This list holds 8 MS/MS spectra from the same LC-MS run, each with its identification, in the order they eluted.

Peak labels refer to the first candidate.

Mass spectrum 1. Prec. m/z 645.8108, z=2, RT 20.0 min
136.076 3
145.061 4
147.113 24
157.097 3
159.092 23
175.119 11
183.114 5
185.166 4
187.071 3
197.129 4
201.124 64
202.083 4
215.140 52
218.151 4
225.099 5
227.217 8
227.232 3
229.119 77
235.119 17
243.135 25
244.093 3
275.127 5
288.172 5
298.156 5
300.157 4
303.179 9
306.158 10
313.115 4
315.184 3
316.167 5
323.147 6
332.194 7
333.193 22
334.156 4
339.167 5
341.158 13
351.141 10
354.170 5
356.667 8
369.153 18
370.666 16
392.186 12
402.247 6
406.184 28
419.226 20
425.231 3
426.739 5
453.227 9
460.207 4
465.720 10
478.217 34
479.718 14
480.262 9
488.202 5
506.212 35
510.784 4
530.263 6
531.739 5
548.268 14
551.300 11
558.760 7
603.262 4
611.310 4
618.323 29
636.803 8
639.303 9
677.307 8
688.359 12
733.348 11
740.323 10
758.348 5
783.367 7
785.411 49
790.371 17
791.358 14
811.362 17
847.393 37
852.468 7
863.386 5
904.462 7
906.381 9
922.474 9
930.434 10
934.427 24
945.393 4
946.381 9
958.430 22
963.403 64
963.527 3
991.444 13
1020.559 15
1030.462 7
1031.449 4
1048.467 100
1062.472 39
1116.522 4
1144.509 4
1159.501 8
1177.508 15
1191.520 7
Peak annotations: 147.113: y1 +K, 333.193: y2 +W, 480.262: y3 +F, 551.300: y4 +A, 688.359: y5 +H, 785.411: y6 +P, 922.474: y7 +H, 530.263: y8^2 +H, 145.061: b2 +SG, 369.153: b4 +SH, 506.212: b5 +H, 603.262: b6 +P, 740.323: b7 +H, 370.666: b7^2, 811.362: b8 +A, 406.184: b8^2, 958.430: b9 +F, 479.718: b9^2, 1144.509: b10 +W, 315.184: y2-H2O, 316.167: y2-NH3, 453.227: y7-NH3^2, 351.141: b4-H2O, 488.202: b5-H2O, 341.158: a4, 478.217: a5, 783.367: a8, 930.434: a9, 1116.522: a10, 636.803: precursor-H2O^2, 306.158: internal-PHA, 639.303: internal-PHAFW, 159.092: imm. W
Suggested sequence: SGSHHPHAFWK
Conf.: 99%
PTMs: none
From protein: Uncharacterized protein (LOC108179134, A0AC58IMU3)
Measured neutral mass: 1289.607 Da

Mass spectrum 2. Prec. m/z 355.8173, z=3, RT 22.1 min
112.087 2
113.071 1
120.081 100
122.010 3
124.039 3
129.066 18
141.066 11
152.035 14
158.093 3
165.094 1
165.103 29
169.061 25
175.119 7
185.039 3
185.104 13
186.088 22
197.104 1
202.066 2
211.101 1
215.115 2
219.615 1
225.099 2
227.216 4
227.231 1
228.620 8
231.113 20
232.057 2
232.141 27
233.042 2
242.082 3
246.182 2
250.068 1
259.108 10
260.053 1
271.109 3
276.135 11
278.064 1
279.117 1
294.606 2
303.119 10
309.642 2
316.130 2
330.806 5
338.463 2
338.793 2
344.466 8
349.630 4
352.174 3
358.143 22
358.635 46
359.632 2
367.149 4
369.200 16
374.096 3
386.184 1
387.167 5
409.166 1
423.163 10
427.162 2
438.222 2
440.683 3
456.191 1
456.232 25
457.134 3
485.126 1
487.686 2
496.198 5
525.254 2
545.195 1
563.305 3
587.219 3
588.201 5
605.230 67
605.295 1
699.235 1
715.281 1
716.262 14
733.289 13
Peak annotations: 175.119: y1 +R, 232.141: y2 +G, 369.200: y3 +H, 185.104: y3^2, 456.232: y4 +S, 228.620: y4^2, 605.230: y5 +C[+45.9877], 303.119: y5^2, 733.289: y6 +Q, 367.149: y6^2, 440.683: y7^2 +F, 186.088: b2 +GQ, 215.115: y2-NH3, 352.174: y3-NH3, 438.222: y4-H2O, 219.615: y4-H2O^2, 587.219: y5-H2O, 588.201: y5-NH3, 294.606: y5-NH3^2, 715.281: y6-H2O, 716.262: y6-NH3, 358.143: y6-H2O^2, 358.635: y6-NH3^2, 496.198: y8-NH3^2, 169.061: b2-NH3, 316.130: b3-NH3, 158.093: a2, 197.104: internal-SH-CO, 225.099: internal-SH, 250.068: internal-QC[+45.9877]-CO, 276.135: internal-QF, 278.064: internal-QC[+45.9877], 374.096: internal-C[+45.9877]SH, 112.087: imm. R-NH3, 120.081: imm. F
Suggested sequence: GQFQC[+45.9877]SHGR
Conf.: 90%
From protein: Uncharacterized protein si:dkey-88l16.3 isoform X1 (si:dkey-88l16.3, A0AC58GLH5)
Measured neutral mass: 1064.430 Da

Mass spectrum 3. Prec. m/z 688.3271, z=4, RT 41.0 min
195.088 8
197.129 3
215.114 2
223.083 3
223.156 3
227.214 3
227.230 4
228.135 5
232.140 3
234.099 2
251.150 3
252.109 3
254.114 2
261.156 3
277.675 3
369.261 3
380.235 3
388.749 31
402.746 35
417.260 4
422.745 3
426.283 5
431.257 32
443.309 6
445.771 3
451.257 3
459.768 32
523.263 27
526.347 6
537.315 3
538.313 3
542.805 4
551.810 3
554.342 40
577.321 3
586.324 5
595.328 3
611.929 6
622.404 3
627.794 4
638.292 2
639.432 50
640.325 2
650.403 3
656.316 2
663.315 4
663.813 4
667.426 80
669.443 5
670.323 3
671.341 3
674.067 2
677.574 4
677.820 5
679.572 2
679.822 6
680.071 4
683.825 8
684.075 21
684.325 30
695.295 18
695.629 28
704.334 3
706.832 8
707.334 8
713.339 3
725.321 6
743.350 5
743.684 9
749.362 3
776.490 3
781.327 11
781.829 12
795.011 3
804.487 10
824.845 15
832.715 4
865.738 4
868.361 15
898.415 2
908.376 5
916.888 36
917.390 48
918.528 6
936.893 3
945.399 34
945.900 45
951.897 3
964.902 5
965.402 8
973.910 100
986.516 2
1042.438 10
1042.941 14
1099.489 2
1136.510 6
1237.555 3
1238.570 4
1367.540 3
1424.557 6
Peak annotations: 232.140: y2 +GR, 523.263: y4 +QY, 638.292: y5 +D, 725.321: y6 +S, 627.794: y11^2, 663.315: y12^2 +A, 706.832: y13^2 +S, 781.327: y14^2 +C[+45.9877], 824.845: y15^2 +S, 868.361: y16^2 +S, 916.888: y17^2 +P, 945.399: y18^2 +G, 973.910: y19^2 +G, 1042.438: y20^2 +H, 695.295: y20^3, 369.261: b3 +RVL, 426.283: b4 +G, 554.342: b5 +Q, 277.675: b5^2, 667.426: b6 +L, 804.487: b7 +H, 402.746: b7^2, 431.257: b8^2 +G, 918.528: b9 +G, 459.768: b9^2, 551.810: b11^2 +PS, 595.328: b12^2 +S, 713.339: b14^2 +C[+45.9877]S, 743.350: b22^3, 215.114: y2-NH3, 1136.510: y10-NH3, 1237.555: y11-NH3, 908.376: y17-NH3^2, 936.893: y18-NH3^2, 964.902: y19-H2O^2, 965.402: y19-NH3^2, 537.315: b5-NH3, 650.403: b6-NH3, 422.745: b8-NH3^2, 451.257: b9-NH3^2, 542.805: b11-H2O^2, 586.324: b12-H2O^2, 704.334: b14-H2O^2, 526.347: a5, 639.432: a6, 776.490: a7, 683.825: precursor-H2O^4, 684.075: precursor-NH3^4, 195.088: internal-HG, 223.156: internal-LH-CO, 251.150: internal-LH, 252.109: internal-HGG, 663.813: y12^2 13C, 684.325: precursor-NH3^4 13C, 695.629: y20^3 13C, 707.334: y13^2 13C, 743.684: b22^3 13C, 781.829: y14^2 13C, 917.390: y17^2 13C, 945.900: y18^2 13C, 1042.941: y20^2 13C
Suggested sequence: RVLGQLHGGPSSC[+45.9877]SATGTNRSDQYGR
Conf.: 90%
From protein: Protease 1 (P15636)
Measured neutral mass: 2749.279 Da

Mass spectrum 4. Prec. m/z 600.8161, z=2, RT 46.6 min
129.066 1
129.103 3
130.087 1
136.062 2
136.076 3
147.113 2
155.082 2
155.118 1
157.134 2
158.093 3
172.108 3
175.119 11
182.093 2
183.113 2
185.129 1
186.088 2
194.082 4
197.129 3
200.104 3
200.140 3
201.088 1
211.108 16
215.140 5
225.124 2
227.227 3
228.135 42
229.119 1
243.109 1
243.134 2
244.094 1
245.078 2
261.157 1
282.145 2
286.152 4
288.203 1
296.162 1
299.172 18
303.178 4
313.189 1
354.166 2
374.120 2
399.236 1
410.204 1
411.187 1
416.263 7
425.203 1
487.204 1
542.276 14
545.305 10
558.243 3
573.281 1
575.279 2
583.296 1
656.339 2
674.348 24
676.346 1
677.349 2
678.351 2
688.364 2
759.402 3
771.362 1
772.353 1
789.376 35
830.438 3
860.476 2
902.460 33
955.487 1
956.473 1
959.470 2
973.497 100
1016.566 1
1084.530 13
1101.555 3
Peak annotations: 175.119: y1 +R, 303.178: y2 +Q, 416.263: y3 +I, 545.305: y4 +E, 674.348: y5 +E, 789.376: y6 +D, 902.460: y7 +L, 973.497: y8 +A, 1101.555: y9 +Q, 228.135: b2 +VQ, 299.172: b3 +A, 158.093: y1-NH3, 286.152: y2-NH3, 399.236: y3-NH3, 656.339: y5-H2O, 771.362: y6-H2O, 772.353: y6-NH3, 955.487: y8-H2O, 956.473: y8-NH3, 1084.530: y9-NH3, 542.276: y9-H2O^2, 211.108: b2-NH3, 282.145: b3-NH3, 200.140: a2, 157.134: internal-AL-CO, 172.108: internal-QA-CO, 185.129: internal-AL, 200.104: internal-QA, 215.140: internal-EI-CO, 225.124: internal-EI-H2O, 229.119: internal-LD, 243.134: internal-EI, 245.078: internal-DE, 313.189: internal-QAL, 374.120: internal-DEE, 487.204: internal-LDEE
Suggested sequence: VQALDEEIQR
Conf.: 99%
PTMs: none
From protein: Glutamine--fructose-6-phosphate aminotransferase [isomerizing] 1 isoform X1 (gfpt1, A0AC58G7W6)
Measured neutral mass: 1199.618 Da

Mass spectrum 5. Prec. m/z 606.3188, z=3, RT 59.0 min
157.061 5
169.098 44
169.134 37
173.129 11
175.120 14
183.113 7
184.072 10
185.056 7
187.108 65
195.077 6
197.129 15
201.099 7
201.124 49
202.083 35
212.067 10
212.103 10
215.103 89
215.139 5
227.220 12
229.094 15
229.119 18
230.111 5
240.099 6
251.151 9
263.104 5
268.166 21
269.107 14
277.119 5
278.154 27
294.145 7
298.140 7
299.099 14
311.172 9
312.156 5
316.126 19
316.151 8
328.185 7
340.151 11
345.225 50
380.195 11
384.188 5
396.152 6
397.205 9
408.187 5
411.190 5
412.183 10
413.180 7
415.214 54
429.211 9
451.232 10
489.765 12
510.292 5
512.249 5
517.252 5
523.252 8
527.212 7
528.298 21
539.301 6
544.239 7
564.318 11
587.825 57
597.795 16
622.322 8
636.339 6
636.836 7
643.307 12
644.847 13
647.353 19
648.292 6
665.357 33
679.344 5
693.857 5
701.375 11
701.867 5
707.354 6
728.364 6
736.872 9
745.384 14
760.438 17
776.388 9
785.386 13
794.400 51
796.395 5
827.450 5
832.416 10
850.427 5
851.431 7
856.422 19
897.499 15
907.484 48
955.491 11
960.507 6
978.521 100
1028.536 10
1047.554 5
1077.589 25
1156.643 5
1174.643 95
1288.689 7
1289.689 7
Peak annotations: 278.154: y2 +MK, 528.298: y4 +IH, 665.357: y5 +H, 794.400: y6 +E, 907.484: y7 +I, 978.521: y8 +A, 489.765: y8^2, 1077.589: y9 +V, 539.301: y9^2, 1174.643: y10 +P, 587.825: y10^2, 1288.689: y11 +N, 644.847: y11^2, 745.384: y13^2 +SN, 215.103: b2 +VD, 328.185: b3 +L, 643.307: b6 +SNN, 701.867: b13^2, 776.388: y6-H2O, 960.507: y8-H2O, 1156.643: y10-H2O, 636.339: y11-NH3^2, 736.872: y13-NH3^2, 850.427: y15-H2O^2, 397.205: b4-H2O, 187.108: a2, 169.134: internal-PV-CO, 173.129: internal-LS-CO, 183.113: internal-LS-H2O, 184.072: internal-SN-H2O, 197.129: internal-PV, 201.099: internal-NN-CO, 201.124: internal-LS, 202.083: internal-SN, 212.103: internal-NP, 229.094: internal-NN, 229.119: internal-DL, 251.151: internal-HI, 268.166: internal-PVA, 269.107: internal-HM, 298.140: internal-DLS-H2O, 311.172: internal-NPV, 316.126: internal-SNN, 316.151: internal-DLS, 380.195: internal-IEH, 413.180: internal-SNNP, 429.211: internal-LSNN, 451.232: internal-AIEH, 510.292: internal-PVAIE, 517.252: internal-EHIH, 647.353: internal-PVAIEH, 636.836: y11-NH3^2 13C, 1289.689: y11 13C
Suggested sequence: VDLSNNPVAIEHIHMK
Conf.: 99%
PTMs: none
From protein: Endoplasmic reticulum transmembrane protein (bcap31, Q7ZUJ4)
Measured neutral mass: 1815.935 Da

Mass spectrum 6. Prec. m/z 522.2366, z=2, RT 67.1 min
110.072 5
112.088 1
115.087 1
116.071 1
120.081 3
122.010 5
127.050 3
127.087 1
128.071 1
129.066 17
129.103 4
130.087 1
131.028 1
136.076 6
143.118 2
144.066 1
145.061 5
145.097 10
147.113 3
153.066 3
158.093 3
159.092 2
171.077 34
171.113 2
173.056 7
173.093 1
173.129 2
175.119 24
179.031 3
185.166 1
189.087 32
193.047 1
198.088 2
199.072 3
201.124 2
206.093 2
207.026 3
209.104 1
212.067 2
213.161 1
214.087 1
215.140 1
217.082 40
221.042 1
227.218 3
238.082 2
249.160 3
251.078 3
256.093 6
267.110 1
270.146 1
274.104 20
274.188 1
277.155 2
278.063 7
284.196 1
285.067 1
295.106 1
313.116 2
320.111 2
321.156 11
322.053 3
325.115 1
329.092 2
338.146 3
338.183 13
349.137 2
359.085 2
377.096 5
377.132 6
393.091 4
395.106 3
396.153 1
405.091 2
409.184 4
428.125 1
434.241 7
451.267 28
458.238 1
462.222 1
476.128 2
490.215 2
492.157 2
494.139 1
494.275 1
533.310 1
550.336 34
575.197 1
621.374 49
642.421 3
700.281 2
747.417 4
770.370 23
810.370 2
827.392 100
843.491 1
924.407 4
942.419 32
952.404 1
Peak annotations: 175.119: y1 +R, 338.183: y2 +Y, 451.267: y3 +L, 550.336: y4 +V, 621.374: y5 +A, 770.370: y6 +C[+45.9877], 827.392: y7 +G, 942.419: y8 +D, 217.082: b2 +TD, 274.104: b3 +G, 494.139: b5 +C[+45.9877]A, 158.093: y1-NH3, 321.156: y2-NH3, 434.241: y3-NH3, 533.310: y4-NH3, 810.370: y7-NH3, 924.407: y8-H2O, 199.072: b2-H2O, 256.093: b3-H2O, 405.091: b4-H2O, 476.128: b5-H2O, 575.197: b6-H2O, 189.087: a2, 143.118: internal-AV-CO, 145.061: internal-DG-CO, 171.113: internal-AV, 173.056: internal-DG, 179.031: internal-GC[+45.9877]-CO, 185.166: internal-VL-CO, 193.047: internal-C[+45.9877]A-CO, 207.026: internal-GC[+45.9877], 213.161: internal-VL, 221.042: internal-C[+45.9877]A, 249.160: internal-LY-CO, 277.155: internal-LY, 278.063: internal-GC[+45.9877]A, 284.196: internal-AVL, 320.111: internal-C[+45.9877]AV, 322.053: internal-DGC[+45.9877], 377.132: internal-GC[+45.9877]AV, 393.091: internal-DGC[+45.9877]A, 112.088: imm. R-NH3, 136.076: imm. Y
Suggested sequence: TDGC[+45.9877]AVLYR
Conf.: 90%
From protein: Protein angel homolog 1 (angel1, A0A8M9Q6S3)
Measured neutral mass: 1042.459 Da

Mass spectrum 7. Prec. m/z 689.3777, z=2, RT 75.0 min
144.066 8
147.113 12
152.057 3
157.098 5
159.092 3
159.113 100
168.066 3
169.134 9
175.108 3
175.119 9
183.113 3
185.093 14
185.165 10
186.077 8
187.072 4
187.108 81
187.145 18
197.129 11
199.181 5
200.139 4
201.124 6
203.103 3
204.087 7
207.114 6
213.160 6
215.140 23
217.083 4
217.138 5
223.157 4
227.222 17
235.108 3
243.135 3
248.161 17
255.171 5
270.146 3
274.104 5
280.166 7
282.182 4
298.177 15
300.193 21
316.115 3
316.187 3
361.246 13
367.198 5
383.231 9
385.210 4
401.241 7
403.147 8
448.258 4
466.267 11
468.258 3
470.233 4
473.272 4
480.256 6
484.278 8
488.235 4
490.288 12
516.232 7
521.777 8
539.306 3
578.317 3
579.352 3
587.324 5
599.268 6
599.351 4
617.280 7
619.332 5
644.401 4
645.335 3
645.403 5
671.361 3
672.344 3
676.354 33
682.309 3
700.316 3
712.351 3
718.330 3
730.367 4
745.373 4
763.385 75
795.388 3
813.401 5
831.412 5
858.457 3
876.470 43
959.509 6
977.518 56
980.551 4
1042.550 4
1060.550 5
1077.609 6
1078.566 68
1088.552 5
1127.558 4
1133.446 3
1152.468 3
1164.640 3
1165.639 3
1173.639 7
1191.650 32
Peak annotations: 147.113: y1 +K, 248.161: y2 +T, 361.246: y3 +L, 490.288: y4 +E, 619.332: y5 +E, 676.354: y6 +G, 763.385: y7 +S, 876.470: y8 +L, 977.518: y9 +T, 1078.566: y10 +T, 1191.650: y11 +L, 187.108: b2 +SV, 300.193: b3 +L, 401.241: b4 +T, 745.373: y7-H2O, 858.457: y8-H2O, 959.509: y9-H2O, 480.256: y9-H2O^2, 1060.550: y10-H2O, 1173.639: y11-H2O, 587.324: y11-H2O^2, 282.182: b3-H2O, 383.231: b4-H2O, 484.278: b5-H2O, 159.113: a2, 175.108: internal-TT-CO, 183.113: internal-LS-H2O, 185.093: internal-TT-H2O, 185.165: internal-VL-CO, 187.072: internal-GE, 187.145: internal-LT-CO, 197.129: internal-LT-H2O, 201.124: internal-LS, 203.103: internal-TT, 213.160: internal-VL, 215.140: internal-LT, 243.135: internal-EL, 274.104: internal-SGE, 298.177: internal-LTT-H2O, 316.115: internal-GEE, 316.187: internal-LTT, 403.147: internal-SGEE
Suggested sequence: SVLTTLSGEELTK
Conf.: 99%
PTMs: none
From protein: Protein FAM114A2 (fam114a2, A0AC58IBG8)
Measured neutral mass: 1376.741 Da

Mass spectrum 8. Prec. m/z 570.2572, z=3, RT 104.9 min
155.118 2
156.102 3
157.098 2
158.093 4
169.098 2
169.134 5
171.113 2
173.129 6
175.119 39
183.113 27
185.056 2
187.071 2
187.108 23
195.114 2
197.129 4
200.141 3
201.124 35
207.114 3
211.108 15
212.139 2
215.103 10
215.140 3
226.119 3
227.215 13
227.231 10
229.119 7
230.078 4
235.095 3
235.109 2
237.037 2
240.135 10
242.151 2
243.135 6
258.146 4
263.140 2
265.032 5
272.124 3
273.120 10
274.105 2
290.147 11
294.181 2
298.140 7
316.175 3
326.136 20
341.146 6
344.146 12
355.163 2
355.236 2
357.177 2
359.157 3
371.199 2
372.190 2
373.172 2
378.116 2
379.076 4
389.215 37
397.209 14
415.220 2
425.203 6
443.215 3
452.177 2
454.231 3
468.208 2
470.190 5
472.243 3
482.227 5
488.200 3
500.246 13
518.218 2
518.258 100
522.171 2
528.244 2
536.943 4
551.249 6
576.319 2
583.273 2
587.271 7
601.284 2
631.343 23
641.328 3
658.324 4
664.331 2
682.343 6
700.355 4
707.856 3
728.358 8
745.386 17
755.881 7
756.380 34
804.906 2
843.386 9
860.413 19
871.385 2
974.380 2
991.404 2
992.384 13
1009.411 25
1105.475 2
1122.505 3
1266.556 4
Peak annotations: 175.119: y1 +R, 290.147: y2 +D, 389.215: y3 +V, 195.114: y3^2, 518.258: y4 +E, 631.343: y5 +I, 316.175: y5^2, 745.386: y6 +N, 860.413: y7 +D, 1009.411: y8 +C[+45.9877], 1122.505: y9 +L, 1266.556: y11 +GS, 229.119: b2 +EV, 344.146: b3 +D, 443.215: b4 +V, 587.271: b6 +GS, 700.355: b7 +L, 158.093: y1-NH3, 273.120: y2-NH3, 372.190: y3-NH3, 500.246: y4-H2O, 728.358: y6-NH3, 843.386: y7-NH3, 991.404: y8-H2O, 992.384: y8-NH3, 1105.475: y9-NH3, 211.108: b2-H2O, 326.136: b3-H2O, 425.203: b4-H2O, 482.227: b5-H2O, 682.343: b7-H2O, 201.124: a2, 415.220: a4, 157.098: internal-VG, 187.108: internal-VD-CO, 215.103: internal-VD, 215.140: internal-IE-CO, 230.078: internal-DN, 237.037: internal-C[+45.9877]D-CO, 240.135: internal-GSL-H2O, 243.135: internal-IE, 258.146: internal-GSL, 265.032: internal-C[+45.9877]D, 272.124: internal-DVG, 357.177: internal-NIE, 359.157: internal-DVGS, 378.116: internal-LC[+45.9877]D, 379.076: internal-C[+45.9877]DN
Suggested sequence: EVDVGSLC[+45.9877]DNIEVDR
Conf.: 90%
Measured neutral mass: 1707.750 Da

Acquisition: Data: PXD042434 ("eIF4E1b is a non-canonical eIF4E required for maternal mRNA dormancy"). Taxonomy: Danio rerio. The study asks how the germline-specific cap-binding protein eIF4E1b stores and represses maternal mRNAs in zebrafish. Interaction partners were identified by anti-GFP immunoprecipitation with mass spectrometry from oocytes and embryos expressing GFP-tagged eIF4E1b or eIF4E1c, with wild-type lysates as bead controls. TMT proteomics of embryo stages and proteomics of mutant gonads were also performed. The digesting enzyme was trypsin. Precursor fragmentation: HCD.